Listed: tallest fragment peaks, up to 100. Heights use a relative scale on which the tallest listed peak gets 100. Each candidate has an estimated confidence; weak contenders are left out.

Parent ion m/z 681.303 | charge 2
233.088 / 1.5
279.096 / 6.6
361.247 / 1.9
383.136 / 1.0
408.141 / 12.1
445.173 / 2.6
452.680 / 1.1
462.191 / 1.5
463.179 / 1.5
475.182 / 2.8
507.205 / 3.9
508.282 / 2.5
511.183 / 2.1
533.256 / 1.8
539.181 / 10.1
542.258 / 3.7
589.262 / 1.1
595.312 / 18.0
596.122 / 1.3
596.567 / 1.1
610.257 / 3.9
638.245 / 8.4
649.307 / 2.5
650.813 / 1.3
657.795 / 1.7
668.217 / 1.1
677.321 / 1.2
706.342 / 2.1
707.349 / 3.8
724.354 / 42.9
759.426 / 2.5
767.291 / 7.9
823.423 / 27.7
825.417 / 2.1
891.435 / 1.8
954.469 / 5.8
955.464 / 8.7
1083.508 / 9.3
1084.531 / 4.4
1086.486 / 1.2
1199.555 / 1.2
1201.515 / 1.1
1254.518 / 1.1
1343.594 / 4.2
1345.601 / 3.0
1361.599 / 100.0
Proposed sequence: YDEMVESM(ox)K(hib)K
How sure: fairly high, 85%
Matched intensity: 83% | Bonds covered: 7 of 9 | Protein: 14-3-3 protein epsilon (Ywhae, P62259) | Residues: 20-29 | Precursor neutral mass: 1360.591 Da | Residues whose order the peaks leave open: Y1-D2, K9-K10
Ion assignments: y2 +K(hib)K at 361.25, y3 +M(ox) at 508.28, y4 +S at 595.31, y5 +E at 724.35, y6 +V at 823.42, y7 +M at 954.47, y8 +E at 1083.51, y8^2 at 542.26, b2 +YD at 279.10, b3 +E at 408.14, b4 +M at 539.18, b5 +V at 638.25, b6 +E at 767.29, y5-18 at 706.34, y6-64 at 759.43, y8-18^2 at 533.26, a4 at 511.18, a5 at 610.26, precursor-64^2 at 649.31, precursor at 1361.60, int(DEMV) at 475.18

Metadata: In terms of species, the sample is from Mus musculus. Recorded for this sample: material: kidney. The peptides result from digestion with trypsin. Spectra were acquired on timsTOF Pro. The peak lists were processed by MaxQuant, which moves fragments of known charge to their 1+ m/z.